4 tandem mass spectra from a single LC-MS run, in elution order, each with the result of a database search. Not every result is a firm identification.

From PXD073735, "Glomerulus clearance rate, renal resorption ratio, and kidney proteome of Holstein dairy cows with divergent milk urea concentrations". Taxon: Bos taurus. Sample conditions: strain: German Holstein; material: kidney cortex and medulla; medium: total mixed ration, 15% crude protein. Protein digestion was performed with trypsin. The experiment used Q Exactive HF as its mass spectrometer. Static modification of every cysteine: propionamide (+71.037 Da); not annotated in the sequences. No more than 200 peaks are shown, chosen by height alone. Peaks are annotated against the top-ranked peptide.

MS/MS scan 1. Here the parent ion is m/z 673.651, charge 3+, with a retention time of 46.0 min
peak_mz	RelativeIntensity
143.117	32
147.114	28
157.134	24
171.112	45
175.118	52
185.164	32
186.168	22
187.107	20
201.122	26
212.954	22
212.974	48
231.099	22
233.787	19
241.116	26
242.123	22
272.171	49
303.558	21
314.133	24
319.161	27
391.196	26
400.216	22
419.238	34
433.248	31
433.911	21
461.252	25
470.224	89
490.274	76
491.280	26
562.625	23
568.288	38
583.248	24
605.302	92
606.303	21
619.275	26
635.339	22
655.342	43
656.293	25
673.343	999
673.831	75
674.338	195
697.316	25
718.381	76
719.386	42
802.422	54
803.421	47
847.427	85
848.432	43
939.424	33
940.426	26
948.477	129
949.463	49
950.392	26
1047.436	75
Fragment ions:
y1	175.118
y2	272.171
y3	419.238
y4	490.274
y5	605.302
y6	718.381
y7	847.427
y8	948.477
b6	568.288
b7	697.316
b9	939.424
internal TE	231.099
y4+i	491.280
y5+i	606.303
y6+i	719.386
y7+i	848.432
b9+i	940.426
Candidates, best first: {"ARGPGEEQNMTEIDAFPR at M+1": "99%"}

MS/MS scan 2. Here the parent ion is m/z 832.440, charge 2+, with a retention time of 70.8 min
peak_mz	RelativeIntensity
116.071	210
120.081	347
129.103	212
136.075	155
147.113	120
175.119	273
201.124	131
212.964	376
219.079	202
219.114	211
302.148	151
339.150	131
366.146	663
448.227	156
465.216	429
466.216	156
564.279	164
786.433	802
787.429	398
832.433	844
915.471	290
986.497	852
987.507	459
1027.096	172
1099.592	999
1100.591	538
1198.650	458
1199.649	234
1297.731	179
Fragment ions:
y1	175.119
y3	448.227
y6	786.433
y7	915.471
y8	986.497
y9	1099.592
y10	1198.650
y11	1297.731
b2	219.114
b3	366.146
b4	465.216
b5	564.279
b3-CH4SO	302.148
internal AM[Oxidation]	219.079
F immonium	120.081
b4+i	466.216
y8+i	987.507
y9+i	1100.591
y10+i	1199.649
Candidates, best first: {"FAM[Oxidation]VVIAEPLQSWR at M+1": "99%"}

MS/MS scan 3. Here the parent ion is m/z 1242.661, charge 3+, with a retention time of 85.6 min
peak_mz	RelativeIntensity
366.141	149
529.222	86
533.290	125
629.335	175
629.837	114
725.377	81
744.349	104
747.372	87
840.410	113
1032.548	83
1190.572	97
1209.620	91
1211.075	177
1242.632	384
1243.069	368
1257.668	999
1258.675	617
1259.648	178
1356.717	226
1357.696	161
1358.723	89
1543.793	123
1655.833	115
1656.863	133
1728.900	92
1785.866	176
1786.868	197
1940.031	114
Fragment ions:
y5	533.290
y10	1032.548
y12	1257.668
y12^2	629.335
y16	1728.900
y17	1785.866
b13	1356.717
b15	1655.833
b12-H2O	1209.620
y12^2+i	629.837
y12+i	1258.675
y17+i	1786.868
Candidates, best first: {"KLGGDTTQLEALEWLGLLGDEQVPQAESLVDALSK at M+2": "50%", "KLGGDTTQ[Deamidated]LEALEWLGLLGDEQVPQAESLVDALSK at M+1": "10%"}

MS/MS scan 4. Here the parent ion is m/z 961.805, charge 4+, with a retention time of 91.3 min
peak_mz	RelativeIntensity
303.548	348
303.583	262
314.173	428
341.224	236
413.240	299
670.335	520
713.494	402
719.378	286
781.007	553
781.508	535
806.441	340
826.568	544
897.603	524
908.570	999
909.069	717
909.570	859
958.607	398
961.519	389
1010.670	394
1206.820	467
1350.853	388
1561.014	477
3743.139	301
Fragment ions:
y6	713.494
y7	826.568
y8	897.603
y11	1206.820
y13	1350.853
y15	1561.014
y15^2	781.007
y18^2	908.570
b3	314.173
b4	413.240
b6	670.335
y15^2+i	781.508
y18^2+i	909.069
y18^2+2i	909.570
Candidates, best first: {"AELVEQPLSISLGDAQLYVPSAPLSGPVLALIINILK at M+2": "90%"}